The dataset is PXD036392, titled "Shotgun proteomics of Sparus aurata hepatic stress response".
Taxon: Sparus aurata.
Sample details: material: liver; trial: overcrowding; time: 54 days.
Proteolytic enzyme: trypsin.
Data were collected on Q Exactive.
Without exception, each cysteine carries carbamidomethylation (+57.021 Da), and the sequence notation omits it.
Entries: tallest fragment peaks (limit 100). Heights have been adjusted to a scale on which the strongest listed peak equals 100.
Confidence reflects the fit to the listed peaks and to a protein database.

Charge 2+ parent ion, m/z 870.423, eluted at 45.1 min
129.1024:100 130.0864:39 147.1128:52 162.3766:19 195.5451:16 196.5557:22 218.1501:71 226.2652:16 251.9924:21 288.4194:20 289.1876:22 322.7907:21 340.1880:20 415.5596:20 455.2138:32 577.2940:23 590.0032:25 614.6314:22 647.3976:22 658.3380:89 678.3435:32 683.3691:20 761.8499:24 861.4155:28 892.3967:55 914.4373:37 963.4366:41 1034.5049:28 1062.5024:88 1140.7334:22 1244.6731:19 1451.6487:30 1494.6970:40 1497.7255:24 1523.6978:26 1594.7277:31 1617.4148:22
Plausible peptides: {"MDENRFVAVTSSNAAK": 0.90}
PTMs: none
Chemical formula: C72H118N22O26S
Calculated monoisotopic mass: 1738.8308 Da
Bonds covered: 7 of 15
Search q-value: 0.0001
Neutral mass: 1738.831 Da
Residues the ladder does not order: M1-V7, S11-N13
Peaks accounted for:
129.1024	y_1-H2O
130.0864	y_1-NH3
147.1128	y_1
218.1501	y_2
289.1876	y_3
577.2940	y_6
678.3435	y_7
761.8499	b_14^2+
861.4155	precursor-H2O^2+
892.3967	b_7
963.4366	b_8
1034.5049	a_9
1062.5024	b_9
1451.6487	b_13